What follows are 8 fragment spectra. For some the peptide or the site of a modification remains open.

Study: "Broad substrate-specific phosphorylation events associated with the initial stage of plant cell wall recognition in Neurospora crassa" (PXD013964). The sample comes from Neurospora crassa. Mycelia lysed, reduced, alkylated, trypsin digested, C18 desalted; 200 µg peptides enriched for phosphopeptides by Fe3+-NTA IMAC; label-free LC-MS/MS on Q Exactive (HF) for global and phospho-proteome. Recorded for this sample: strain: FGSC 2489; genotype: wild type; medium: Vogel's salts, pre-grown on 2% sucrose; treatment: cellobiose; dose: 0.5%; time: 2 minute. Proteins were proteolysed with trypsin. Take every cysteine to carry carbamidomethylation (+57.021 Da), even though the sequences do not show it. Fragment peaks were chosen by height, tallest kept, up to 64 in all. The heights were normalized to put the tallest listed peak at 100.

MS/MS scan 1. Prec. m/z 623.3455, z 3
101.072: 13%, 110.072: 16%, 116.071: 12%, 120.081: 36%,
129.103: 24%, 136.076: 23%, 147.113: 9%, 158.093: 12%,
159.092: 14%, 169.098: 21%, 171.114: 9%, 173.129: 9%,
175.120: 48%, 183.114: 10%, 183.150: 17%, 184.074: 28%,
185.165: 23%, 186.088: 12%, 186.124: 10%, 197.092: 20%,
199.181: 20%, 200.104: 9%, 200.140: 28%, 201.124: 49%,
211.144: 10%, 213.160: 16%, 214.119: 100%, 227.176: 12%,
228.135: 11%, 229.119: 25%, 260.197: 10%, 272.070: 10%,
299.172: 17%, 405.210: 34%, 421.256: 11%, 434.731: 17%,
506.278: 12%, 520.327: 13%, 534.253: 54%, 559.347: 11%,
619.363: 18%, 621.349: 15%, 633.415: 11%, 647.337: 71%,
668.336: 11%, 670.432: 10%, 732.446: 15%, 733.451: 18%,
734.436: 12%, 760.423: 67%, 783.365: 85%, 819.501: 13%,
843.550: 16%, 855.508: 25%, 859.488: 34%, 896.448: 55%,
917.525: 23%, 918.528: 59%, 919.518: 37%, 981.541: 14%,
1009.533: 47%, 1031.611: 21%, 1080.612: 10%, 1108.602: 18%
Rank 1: GPVRE[+14.0157]DDILVLLESE[+14.0157]R
Posterior probability: 35%
Also possible: GPVR[+14.0157]EDDILVLLESE[+14.0157]R 25%; GPVRED[+14.0157]DILVLLESE[+14.0157]R 15%
Ion assignments, taking the likeliest candidate: 175.120 y1 | 405.210 y3 | 534.253 y4 | 647.337 y5 | 760.423 y6 | 859.488 y7 | 668.336 b6 | 783.365 b7 | 896.448 b8 | 1009.533 b9 | 1108.602 b10 | 158.093 y1-NH3 | 981.541 a9 | 1080.612 a10

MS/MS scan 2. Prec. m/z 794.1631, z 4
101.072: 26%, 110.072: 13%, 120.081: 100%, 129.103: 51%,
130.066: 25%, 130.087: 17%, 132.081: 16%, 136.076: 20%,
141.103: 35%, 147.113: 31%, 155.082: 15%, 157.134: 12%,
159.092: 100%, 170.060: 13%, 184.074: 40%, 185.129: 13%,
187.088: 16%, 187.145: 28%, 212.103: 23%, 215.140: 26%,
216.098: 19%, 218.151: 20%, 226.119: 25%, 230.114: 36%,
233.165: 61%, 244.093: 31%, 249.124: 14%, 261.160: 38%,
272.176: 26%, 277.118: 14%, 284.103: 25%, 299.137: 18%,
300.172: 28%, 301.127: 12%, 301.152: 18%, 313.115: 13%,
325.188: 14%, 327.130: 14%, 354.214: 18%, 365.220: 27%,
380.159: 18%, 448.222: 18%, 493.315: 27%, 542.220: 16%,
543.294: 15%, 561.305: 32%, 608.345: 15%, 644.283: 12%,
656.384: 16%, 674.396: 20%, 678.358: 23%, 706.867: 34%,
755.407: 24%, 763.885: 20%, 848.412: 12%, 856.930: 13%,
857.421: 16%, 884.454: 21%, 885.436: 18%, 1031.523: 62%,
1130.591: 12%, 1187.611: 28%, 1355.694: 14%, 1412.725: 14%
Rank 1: LFTQAINESQTILWNGPAGVFEFDKFAK selected as M+2
Posterior probability: 90%
Also possible: none in contention
Ion assignments: 147.113 y1 | 218.151 y2 | 365.220 y3 | 493.315 y4 | 608.345 y5 | 755.407 y6 | 884.454 y7 | 1031.523 y8 | 1130.591 y9 | 1187.611 y10 | 1355.694 y12 | 678.358 y12²⁺ | 1412.725 y13 | 706.867 y13²⁺ | 763.885 y14²⁺ | 856.930 y15²⁺ | 261.160 b2 | 561.305 b5 | 674.396 b6 | 129.103 y1-H2O | 130.087 y1-NH3 | 848.412 y15-NH3²⁺ | 543.294 b5-H2O | 656.384 b6-H2O | 233.165 a2 | 155.082 int. GP | 157.134 int. AI-CO | 185.129 int. AI | 187.145 int. TI-CO | 212.103 int. TQ-H2O | 215.140 int. TI | 216.098 int. SQ | 226.119 int. GPA | 230.114 int. TQ | 244.093 int. NE | 249.124 int. FT | 272.176 int. LW-CO | 277.118 int. FE | 300.172 int. LW | 301.152 int. TQA | 325.188 int. PAGV | 448.222 int. FTQA | 101.072 imm Q | 120.081 imm F | 159.092 imm W

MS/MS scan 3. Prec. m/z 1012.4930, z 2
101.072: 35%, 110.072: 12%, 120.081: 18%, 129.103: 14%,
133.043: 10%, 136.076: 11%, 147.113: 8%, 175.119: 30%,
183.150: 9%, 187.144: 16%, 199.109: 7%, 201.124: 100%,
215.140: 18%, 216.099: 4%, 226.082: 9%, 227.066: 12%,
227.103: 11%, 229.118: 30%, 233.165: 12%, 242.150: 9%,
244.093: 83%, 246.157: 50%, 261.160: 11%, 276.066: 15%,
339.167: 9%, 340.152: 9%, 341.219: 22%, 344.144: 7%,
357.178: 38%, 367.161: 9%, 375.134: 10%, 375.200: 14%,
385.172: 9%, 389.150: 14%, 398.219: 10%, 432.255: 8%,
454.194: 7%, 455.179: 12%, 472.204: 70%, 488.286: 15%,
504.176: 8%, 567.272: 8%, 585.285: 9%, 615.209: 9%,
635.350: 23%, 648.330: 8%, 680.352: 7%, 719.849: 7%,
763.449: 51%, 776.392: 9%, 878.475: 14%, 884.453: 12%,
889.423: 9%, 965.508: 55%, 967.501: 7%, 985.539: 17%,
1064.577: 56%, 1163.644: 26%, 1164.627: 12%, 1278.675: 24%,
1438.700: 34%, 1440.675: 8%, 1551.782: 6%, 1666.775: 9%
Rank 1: DIQDLCDVVSDKFLEAR selected as M+1
Posterior probability: 99%
Also possible: none in contention
Ion assignments: 175.119 y1 | 246.157 y2 | 375.200 y3 | 488.286 y4 | 635.350 y5 | 763.449 y6 | 878.475 y7 | 965.508 y8 | 1064.577 y9 | 1163.644 y10 | 1278.675 y11 | 1438.700 y12 | 719.849 y12²⁺ | 1551.782 y13 | 776.392 y13²⁺ | 229.118 b2 | 357.178 b3 | 472.204 b4 | 585.285 b5 | 889.423 b15²⁺ | 339.167 b3-H2O | 340.152 b3-NH3 | 454.194 b4-H2O | 455.179 b4-NH3 | 567.272 b5-H2O | 201.124 a2 | 216.099 int. QD-CO | 233.165 int. FL-CO | 242.150 int. IQ | 244.093 int. QD | 261.160 int. FL | 276.066 int. CD | 375.134 int. CDV | 389.150 int. DLC | 504.176 int. DLCD | 101.072 imm Q | 120.081 imm F | 133.043 imm C(cam)

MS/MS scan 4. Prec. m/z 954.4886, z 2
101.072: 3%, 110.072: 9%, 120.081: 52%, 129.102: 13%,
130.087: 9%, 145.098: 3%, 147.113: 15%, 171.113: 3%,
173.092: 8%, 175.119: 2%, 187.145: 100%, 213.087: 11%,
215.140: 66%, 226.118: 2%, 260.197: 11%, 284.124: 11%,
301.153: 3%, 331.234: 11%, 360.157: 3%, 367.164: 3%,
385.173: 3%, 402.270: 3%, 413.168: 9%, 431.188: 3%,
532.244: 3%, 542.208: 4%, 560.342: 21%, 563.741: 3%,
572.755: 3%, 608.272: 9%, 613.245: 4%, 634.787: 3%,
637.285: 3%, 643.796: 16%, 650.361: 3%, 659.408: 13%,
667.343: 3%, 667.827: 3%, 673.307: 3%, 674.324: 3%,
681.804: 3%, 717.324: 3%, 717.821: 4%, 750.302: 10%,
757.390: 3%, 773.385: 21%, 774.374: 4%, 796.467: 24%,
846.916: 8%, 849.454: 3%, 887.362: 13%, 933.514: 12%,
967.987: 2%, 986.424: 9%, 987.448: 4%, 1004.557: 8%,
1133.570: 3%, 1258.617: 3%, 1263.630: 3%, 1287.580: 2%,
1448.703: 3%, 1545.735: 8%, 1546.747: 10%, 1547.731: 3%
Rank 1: TIFPDAEEAHHVGTAALK selected as M+1
Posterior probability: 99%
Also possible: none in contention
Ion assignments: 147.113 y1 | 260.197 y2 | 331.234 y3 | 402.270 y4 | 560.342 y6 | 659.408 y7 | 796.467 y8 | 933.514 y9 | 1004.557 y10 | 667.343 y13²⁺ | 1448.703 y14 | 1545.735 y15 | 773.385 y15²⁺ | 846.916 y16²⁺ | 215.140 b2 | 774.374 b7 | 674.324 b12²⁺ | 129.102 y1-H2O | 130.087 y1-NH3 | 187.145 a2 | 145.098 int. TA-CO | 173.092 int. TA | 213.087 int. PD | 284.124 int. PDA | 301.153 int. GTAA | 360.157 int. FPD | 413.168 int. PDAE | 542.208 int. PDAEE | 613.245 int. PDAEEA | 110.072 imm H | 120.081 imm F | 1546.747 y15 isotope

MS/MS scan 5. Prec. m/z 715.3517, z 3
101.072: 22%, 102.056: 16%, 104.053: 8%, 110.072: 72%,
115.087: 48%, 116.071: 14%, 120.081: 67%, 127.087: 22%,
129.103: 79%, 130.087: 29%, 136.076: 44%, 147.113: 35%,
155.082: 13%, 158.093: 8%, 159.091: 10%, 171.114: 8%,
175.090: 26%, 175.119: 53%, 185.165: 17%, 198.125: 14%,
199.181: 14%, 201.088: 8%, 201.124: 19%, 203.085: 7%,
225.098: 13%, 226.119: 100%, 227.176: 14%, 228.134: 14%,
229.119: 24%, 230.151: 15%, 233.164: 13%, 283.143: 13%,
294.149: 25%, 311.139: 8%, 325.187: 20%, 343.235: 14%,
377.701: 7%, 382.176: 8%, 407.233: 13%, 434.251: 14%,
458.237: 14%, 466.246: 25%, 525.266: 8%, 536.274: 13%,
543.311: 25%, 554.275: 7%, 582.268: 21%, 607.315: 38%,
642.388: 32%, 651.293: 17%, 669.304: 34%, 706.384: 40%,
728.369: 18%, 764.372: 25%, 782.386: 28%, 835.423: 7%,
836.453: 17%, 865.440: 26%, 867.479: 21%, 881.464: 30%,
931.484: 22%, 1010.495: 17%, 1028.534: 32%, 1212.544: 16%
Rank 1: AMLEHSLVESDPQVAEIM[+15.9949]K selected as M+1
Posterior probability: 99%
Also possible: none in contention
Ion assignments: 147.113 y1 | 294.149 y2 | 407.233 y3 | 536.274 y4 | 607.315 y5 | 706.384 y6 | 931.484 y8 | 466.246 y8²⁺ | 203.085 b2 | 582.268 b5 | 669.304 b6 | 782.386 b7 | 881.464 b8 | 1010.495 b9 | 1212.544 b11 | 129.103 y1-H2O | 130.087 y1-NH3 | 230.151 y2-CH4SO | 343.235 y3-CH4SO | 543.311 y5-CH4SO | 434.251 y8-CH4SO²⁺ | 651.293 b6-H2O | 764.372 b7-H2O | 175.090 a2 | 554.275 a5 | 325.187 int. PQV | 525.266 int. PQVAE | 101.072 imm Q | 102.056 imm E | 104.053 imm M | 110.072 imm H

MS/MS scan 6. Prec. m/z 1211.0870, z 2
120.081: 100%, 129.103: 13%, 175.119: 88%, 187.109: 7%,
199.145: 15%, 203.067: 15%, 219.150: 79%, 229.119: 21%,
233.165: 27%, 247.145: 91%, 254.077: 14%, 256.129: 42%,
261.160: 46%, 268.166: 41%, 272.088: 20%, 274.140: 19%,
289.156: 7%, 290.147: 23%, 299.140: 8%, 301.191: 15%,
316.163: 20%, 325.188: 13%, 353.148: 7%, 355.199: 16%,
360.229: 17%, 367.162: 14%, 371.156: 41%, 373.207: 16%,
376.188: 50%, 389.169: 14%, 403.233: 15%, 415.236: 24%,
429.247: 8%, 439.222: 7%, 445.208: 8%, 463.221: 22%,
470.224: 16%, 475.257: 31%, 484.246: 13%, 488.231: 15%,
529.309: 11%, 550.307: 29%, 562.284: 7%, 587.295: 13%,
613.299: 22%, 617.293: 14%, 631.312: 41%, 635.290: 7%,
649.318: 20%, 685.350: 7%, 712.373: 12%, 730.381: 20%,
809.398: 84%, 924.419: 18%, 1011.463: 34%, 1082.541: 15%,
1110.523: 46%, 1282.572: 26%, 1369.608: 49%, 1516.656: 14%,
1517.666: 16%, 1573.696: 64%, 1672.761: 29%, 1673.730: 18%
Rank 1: VFLDSSVVGFSGDVSDMQFLDR selected as M+1
Posterior probability: 99%
Also possible: none in contention
Ion assignments: 175.119 y1 | 290.147 y2 | 403.233 y3 | 550.307 y4 | 809.398 y6 | 924.419 y7 | 1011.463 y8 | 1110.523 y9 | 1282.572 y11 | 1369.608 y12 | 1516.656 y13 | 1573.696 y14 | 1672.761 y15 | 247.145 b2 | 360.229 b3 | 475.257 b4 | 562.284 b5 | 649.318 b6 | 631.312 b6-H2O | 730.381 b7-H2O | 219.150 a2 | 187.109 int. SV | 199.145 int. VV | 203.067 int. DS | 229.119 int. LD | 233.165 int. FL-CO | 256.129 int. SSV-H2O | 261.160 int. FL | 274.140 int. SSV | 373.207 int. SSVV | 376.188 int. FLD | 389.169 int. DSSV | 463.221 int. FLDS | 120.081 imm F | 1517.666 y13 isotope

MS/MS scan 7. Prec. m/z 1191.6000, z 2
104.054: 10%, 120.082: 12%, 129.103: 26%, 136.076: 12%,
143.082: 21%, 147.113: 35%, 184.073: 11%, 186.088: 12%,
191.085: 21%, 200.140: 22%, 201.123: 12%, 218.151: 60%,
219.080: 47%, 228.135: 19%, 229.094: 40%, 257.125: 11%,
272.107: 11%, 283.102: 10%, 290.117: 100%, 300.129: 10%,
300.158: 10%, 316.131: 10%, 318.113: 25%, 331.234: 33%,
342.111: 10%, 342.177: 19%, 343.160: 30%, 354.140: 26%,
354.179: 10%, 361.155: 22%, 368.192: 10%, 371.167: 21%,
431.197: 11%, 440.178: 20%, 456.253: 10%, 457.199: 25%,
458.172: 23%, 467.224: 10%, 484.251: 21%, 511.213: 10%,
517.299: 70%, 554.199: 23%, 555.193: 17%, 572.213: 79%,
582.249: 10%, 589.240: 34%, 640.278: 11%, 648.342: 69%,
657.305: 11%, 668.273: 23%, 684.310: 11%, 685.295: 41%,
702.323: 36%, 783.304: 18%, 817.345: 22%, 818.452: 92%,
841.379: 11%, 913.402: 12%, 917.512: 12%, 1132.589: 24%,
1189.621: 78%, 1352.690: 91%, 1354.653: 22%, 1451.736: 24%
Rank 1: SMAANNIDLVYGGGTVGLMGEIAK selected as M+1
Posterior probability: 99%
Also possible: none in contention
Ion assignments: 147.113 y1 | 218.151 y2 | 331.234 y3 | 517.299 y5 | 648.342 y6 | 818.452 y8 | 917.512 y9 | 1189.621 y13 | 1352.690 y14 | 219.080 b2 | 290.117 b3 | 361.155 b4 | 589.240 b6 | 702.323 b7 | 817.345 b8 | 129.103 y1-H2O | 200.140 y2-H2O | 201.123 y2-NH3 | 272.107 b3-H2O | 458.172 b5-NH3 | 572.213 b6-NH3 | 684.310 b7-H2O | 685.295 b7-NH3 | 913.402 b9-NH3 | 191.085 a2 | 143.082 int. AA | 186.088 int. AN | 228.135 int. NI | 229.094 int. NN | 257.125 int. AAN | 300.129 int. ANN | 300.158 int. GEI | 318.113 int. MGE | 342.177 int. NNI | 343.160 int. NID | 371.167 int. AANN | 431.197 int. LMGE | 104.054 imm M | 136.076 imm Y

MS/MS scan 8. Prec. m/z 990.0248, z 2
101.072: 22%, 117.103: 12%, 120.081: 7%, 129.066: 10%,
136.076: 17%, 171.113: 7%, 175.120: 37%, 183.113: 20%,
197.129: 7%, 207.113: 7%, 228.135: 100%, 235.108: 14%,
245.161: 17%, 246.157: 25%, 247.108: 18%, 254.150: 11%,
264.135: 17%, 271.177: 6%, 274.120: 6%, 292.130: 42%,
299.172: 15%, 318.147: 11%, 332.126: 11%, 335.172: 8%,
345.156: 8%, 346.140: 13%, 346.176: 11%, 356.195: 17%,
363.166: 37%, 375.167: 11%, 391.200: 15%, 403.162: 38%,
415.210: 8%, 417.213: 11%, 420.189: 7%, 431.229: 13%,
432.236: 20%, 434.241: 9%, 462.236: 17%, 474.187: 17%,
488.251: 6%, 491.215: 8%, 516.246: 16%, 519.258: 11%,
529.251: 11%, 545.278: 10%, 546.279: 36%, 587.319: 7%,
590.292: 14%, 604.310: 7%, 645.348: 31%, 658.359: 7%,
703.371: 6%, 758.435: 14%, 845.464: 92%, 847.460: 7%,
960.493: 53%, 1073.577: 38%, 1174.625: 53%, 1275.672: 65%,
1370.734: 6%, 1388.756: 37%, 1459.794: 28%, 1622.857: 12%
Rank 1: GAVQYALTTLDSIVNWAR selected as M+1
Posterior probability: 99%
Also possible: none in contention
Ion assignments: 175.120 y1 | 246.157 y2 | 432.236 y3 | 546.279 y4 | 645.348 y5 | 758.435 y6 | 845.464 y7 | 960.493 y8 | 1073.577 y9 | 1174.625 y10 | 1275.672 y11 | 1388.756 y12 | 1459.794 y13 | 1622.857 y14 | 129.066 b2 | 228.135 b3 | 356.195 b4 | 519.258 b5 | 590.292 b6 | 415.210 y3-NH3 | 529.251 y4-NH3 | 1370.734 y12-H2O | 101.072 a2 | 171.113 int. AV | 207.113 int. YA-CO | 235.108 int. YA | 264.135 int. QY-CO | 292.130 int. QY | 299.172 int. AVQ | 363.166 int. QYA | 391.200 int. VQY | 462.236 int. AVQY | 136.076 imm Y